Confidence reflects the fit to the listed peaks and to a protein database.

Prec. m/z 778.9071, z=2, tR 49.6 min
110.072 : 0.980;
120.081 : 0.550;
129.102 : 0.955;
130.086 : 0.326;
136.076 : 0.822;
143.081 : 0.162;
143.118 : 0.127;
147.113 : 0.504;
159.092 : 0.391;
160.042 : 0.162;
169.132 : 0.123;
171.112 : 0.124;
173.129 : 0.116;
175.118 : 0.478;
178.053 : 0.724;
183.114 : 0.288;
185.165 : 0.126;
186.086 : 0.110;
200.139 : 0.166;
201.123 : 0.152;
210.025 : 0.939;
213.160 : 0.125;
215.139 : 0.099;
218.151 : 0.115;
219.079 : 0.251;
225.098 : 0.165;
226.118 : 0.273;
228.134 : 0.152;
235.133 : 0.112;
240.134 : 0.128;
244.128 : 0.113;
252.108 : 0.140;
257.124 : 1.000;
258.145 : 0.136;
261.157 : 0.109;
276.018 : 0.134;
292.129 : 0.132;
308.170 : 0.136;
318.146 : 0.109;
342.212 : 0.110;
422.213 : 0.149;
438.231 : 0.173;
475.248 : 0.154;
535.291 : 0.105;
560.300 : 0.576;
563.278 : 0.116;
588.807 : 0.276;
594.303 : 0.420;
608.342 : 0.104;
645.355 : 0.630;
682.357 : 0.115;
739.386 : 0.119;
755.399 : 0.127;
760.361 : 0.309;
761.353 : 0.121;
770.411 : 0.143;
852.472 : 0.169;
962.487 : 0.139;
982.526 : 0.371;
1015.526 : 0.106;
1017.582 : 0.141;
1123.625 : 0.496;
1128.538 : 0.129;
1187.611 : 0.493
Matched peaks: 147.11 = y1, 218.15 = y2, 962.49 = y8, 1187.61 = y10, 594.30 = y10(2+), 143.08 = b2, 257.12 = b3, 129.10 = y1-H2O, 130.09 = y1-NH3, 200.14 = y2-H2O, 201.12 = y2-NH3
Best match: AANLPQQM[+15.9949]IENIAK
How sure: 90%
Modifications: oxidation on M8
Formula: C66H113N19O22S
Monoisotopic mass: 1555.8028 Da
Precursor mass error: -2.0 ppm
Explained intensity: 25%

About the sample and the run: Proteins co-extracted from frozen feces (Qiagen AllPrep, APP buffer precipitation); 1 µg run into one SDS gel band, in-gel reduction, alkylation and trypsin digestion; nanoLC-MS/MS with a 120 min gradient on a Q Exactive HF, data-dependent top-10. Sample conditions: organism: human gut metagenome; material: feces; clinical group: healthy; extract: protein fraction from sequential DNA/RNA/protein extraction, in-gel tryptic digest. The peptides result from digestion with trypsin. Instrument used: Q Exactive HF.